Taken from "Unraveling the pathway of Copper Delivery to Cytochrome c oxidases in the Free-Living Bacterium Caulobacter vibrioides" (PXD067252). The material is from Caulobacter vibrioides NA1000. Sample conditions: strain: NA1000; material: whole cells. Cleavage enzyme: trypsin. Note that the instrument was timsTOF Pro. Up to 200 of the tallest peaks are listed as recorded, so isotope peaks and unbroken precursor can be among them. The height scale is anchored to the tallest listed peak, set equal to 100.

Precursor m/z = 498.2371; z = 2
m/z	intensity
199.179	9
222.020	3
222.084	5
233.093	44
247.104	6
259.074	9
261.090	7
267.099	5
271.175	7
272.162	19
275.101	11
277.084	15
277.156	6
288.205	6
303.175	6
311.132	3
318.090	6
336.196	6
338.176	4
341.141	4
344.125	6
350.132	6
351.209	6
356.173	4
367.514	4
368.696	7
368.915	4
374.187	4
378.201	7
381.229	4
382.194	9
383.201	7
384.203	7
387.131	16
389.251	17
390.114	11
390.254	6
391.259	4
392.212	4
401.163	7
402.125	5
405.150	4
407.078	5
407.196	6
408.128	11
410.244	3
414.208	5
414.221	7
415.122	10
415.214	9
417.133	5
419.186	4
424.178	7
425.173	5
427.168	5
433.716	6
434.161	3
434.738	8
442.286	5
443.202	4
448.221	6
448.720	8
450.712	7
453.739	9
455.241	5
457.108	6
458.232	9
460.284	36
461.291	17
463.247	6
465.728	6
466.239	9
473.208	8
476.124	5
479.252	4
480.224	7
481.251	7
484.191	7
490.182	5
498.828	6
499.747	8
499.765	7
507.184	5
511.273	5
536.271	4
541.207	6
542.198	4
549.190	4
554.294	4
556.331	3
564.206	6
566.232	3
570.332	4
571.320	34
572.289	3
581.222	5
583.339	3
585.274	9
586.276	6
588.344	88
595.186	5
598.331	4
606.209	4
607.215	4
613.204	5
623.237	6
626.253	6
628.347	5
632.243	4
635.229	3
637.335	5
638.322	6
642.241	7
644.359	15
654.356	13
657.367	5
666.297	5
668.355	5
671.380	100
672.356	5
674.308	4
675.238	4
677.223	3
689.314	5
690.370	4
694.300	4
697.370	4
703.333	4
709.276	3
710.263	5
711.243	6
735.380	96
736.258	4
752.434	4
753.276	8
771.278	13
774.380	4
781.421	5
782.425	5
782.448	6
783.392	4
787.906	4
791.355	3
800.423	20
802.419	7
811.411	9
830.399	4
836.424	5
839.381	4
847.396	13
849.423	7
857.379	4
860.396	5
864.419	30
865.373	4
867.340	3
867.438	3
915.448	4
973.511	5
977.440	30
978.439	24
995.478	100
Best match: MEM(ox)QATLR (0.99)
Formula: C39H70N12O14S2; Calculated monoisotopic mass: 994.4576 Da; Intensity explained: 37%; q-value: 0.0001; Source protein: DUF6249 domain-containing protein (CCNA_03893, A0A0H3ICS3); Residues: 33-40; Observed mass: 994.460 Da; Order taken from the database: L7-R8
What each peak is:
* 233.09 = a2
* 261.09 = b2
* 271.18 = y2-NH3
* 288.21 = y2
* 344.13 = b3-CH4SO
* 389.25 = y3
* 390.11 = b3-H2O
* 390.25 = y3 iso1
* 408.13 = b3
* 442.29 = y4-H2O
* 460.28 = y4
* 461.29 = y4 iso1
* 466.24 = precursor-CH4SO++
* 570.33 = y5-H2O
* 571.32 = y5-NH3
* 588.34 = y5
* 671.38 = y6-CH4SO
* 735.38 = y6
* 800.42 = y7-CH4SO
* 847.40 = y7-NH3
* 864.42 = y7